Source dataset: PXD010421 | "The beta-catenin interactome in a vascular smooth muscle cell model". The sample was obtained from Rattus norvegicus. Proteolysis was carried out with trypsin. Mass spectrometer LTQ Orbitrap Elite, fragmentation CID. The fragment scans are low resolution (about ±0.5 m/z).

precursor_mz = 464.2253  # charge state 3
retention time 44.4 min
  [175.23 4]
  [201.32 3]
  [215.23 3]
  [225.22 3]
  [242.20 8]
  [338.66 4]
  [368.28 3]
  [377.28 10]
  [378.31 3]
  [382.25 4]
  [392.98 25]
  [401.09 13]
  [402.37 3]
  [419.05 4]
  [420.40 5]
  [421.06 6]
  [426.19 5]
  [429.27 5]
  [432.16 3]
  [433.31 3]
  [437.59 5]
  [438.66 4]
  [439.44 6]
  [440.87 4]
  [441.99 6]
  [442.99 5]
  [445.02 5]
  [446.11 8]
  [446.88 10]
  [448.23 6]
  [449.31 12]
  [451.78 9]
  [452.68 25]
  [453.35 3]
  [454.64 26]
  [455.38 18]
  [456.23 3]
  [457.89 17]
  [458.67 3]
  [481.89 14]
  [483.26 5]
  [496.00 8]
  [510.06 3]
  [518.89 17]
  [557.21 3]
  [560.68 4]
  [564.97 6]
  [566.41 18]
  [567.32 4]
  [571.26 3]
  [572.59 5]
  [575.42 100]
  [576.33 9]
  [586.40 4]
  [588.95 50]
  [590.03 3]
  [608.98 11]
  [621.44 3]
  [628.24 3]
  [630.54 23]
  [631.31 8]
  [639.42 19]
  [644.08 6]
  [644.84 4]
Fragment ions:
- 175.23: y(1)
- 401.09: y(3)
- 571.26: y(5)
- 628.24: y(6)
- 518.89: y(10)++
- 575.42: y(11)++
- 639.42: y(12)++
- 242.20: b(2)
- 496.00: b(10)++
- 608.98: b(12)++
- 566.41: y(11)-H2O++
Candidates:
- IQIAPDSGGLPER with a calcium ion in place of two protons (+37.947 Da); the site is not settled, 90%
Observed mass: 1389.654 Da